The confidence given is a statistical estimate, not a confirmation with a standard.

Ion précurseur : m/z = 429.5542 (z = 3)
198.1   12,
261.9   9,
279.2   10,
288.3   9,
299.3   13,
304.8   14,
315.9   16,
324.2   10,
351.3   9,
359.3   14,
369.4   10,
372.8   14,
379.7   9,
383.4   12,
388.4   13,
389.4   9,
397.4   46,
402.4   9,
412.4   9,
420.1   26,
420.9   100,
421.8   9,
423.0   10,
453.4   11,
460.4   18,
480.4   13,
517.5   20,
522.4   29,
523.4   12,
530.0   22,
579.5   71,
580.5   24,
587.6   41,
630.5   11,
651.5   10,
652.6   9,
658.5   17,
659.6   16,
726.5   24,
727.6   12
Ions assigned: 261.9 = y4++ | 288.3 = y2 | 359.3 = y3 | 383.4 = b7++ | 480.4 = b4 | 522.4 = y4 | 523.4 = y4 iso1 | 530.0 = y9++ | 587.6 = y10++ | 651.5 = y5
Call: LDNHGVEYAIR (0.99)
Backbone bonds with an ion: 7 of 10; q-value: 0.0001; Residues the ladder does not order: N3-H4, G5-V6, I10-R11

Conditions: Species: Selaginella moellendorffii. Recorded for this sample: run type: fraction series; material: green tissue; extract: native protein extract, size exclusion chromatography; fraction: SEC fraction 26. Cleavage enzyme: trypsin. Note that the instrument was Orbitrap Fusion Lumos. The fragment scans are low resolution (about ±0.5 m/z).